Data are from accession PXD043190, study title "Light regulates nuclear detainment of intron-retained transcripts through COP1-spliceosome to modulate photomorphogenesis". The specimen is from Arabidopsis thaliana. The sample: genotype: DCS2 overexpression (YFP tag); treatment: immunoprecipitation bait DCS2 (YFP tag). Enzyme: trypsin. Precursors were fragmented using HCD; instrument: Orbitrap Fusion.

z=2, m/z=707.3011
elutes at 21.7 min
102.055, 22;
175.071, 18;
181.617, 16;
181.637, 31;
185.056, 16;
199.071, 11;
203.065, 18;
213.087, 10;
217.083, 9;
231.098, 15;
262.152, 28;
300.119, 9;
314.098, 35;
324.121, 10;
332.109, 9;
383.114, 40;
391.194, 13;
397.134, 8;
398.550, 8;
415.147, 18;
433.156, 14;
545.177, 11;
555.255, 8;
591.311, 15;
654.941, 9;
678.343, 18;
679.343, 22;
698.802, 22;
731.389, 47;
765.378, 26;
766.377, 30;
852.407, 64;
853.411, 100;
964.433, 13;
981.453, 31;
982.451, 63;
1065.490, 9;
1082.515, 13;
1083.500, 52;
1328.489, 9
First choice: DSETESSSSLESR (prob. 99%)
Chemical formula: C53H88N16O29; Precursor error: -1.9 ppm; Measured neutral mass: 1412.588 Da; Order taken from the database: D1-S2, S9-L10, S12-R13
Fragment ions: y2 (262.152); y3 (391.194); y5 (591.311); y6 (678.343); y7 (765.378); y8 (852.407); y9 (981.453); b2 (203.065); b3 (332.109); b4 (433.156); y9-NH3 (964.433); b2-H2O (185.056); b3-H2O (314.098); b4-H2O (415.147); a2 (175.071); SE-H2O internal (199.071); ET-H2O internal (213.087); SE internal (217.083); ET internal (231.098); imm(E) (102.055)